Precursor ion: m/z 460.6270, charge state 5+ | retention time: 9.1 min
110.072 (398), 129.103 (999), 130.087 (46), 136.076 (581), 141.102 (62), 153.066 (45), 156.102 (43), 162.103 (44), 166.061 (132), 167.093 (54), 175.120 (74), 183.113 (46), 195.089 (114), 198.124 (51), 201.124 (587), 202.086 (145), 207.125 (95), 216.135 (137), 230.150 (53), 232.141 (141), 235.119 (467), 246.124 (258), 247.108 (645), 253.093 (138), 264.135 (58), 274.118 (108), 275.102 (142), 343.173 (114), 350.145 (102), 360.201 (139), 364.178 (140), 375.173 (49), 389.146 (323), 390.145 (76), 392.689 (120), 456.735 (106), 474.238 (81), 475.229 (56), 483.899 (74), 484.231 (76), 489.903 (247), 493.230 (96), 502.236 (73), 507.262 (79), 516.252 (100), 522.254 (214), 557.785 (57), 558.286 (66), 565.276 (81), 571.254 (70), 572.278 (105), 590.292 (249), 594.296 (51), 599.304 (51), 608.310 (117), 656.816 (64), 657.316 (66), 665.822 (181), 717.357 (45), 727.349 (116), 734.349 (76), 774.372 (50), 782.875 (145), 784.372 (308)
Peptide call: QYDISKPHDTTTKGHETQGR
How sure: high
Not ruled out: n/a
Modifications: none; Molecular formula: C96H151N31O35; Calculated monoisotopic mass: 2298.0989 Da; Precursor error: -0.1 ppm; Backbone bonds with an ion: 13 of 19; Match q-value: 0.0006; Observed mass: 2298.099 Da; Stretches of unproven order: Q1-K6, E16-T17
Interpreted peaks: 110.07 Imm-H, 136.08 Imm-Y, 167.09 internal GH-CO, 175.12 y1+, 183.11 internal IS-H2O, 195.09 internal GH, 198.12 internal SK-H2O, 201.12 internal IS, 207.13 internal PH-CO, 216.14 internal SK, 230.15 internal TK, 232.14 y2+, 235.12 internal PH, 253.09 internal HD, 264.14 a2+, 274.12 b2-H2O+, 275.10 b2-NH3+, 343.17 y3-NH3+, 350.15 internal PHD, 360.20 y3+, 364.18 y6++, 389.15 b3-H2O+, 392.69 y7++, 456.74 y8++, 489.90 y13+++, 502.24 b4-H2O+, 507.26 y9++, 522.25 y14+++, 557.79 y10++, 558.29 y10++ iso1, 572.28 y5-H2O+, 590.29 y5+, 599.30 y11-H2O++, 608.31 y11++, 656.82 y12-H2O++, 657.32 y12-NH3++, 665.82 y12++, 717.36 b6-H2O+, 727.35 y6+, 734.35 y13++, 774.37 y14-NH3++, 782.88 y14++, 784.37 y7+

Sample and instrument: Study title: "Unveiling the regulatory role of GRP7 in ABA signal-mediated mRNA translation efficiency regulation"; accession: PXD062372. Organism(s): Arabidopsis thaliana. Anti-FLAG immunoprecipitation from three-day-old seedlings; elution in SDS buffer, Coomassie gel, in-gel DTT reduction, iodoacetamide alkylation, trypsin digestion, acetonitrile peptide extraction; nanoLC-MS/MS on Q Exactive. The sample: material: seedlings, 3 days old; strain: Col-0; genotype: wild type (no FLAG tag); extract: anti-FLAG immunoprecipitate; method: in-gel digest, nanoLC-MS/MS Q Exactive. The digesting enzyme was trypsin. For these spectra the fragmentation method was HCD.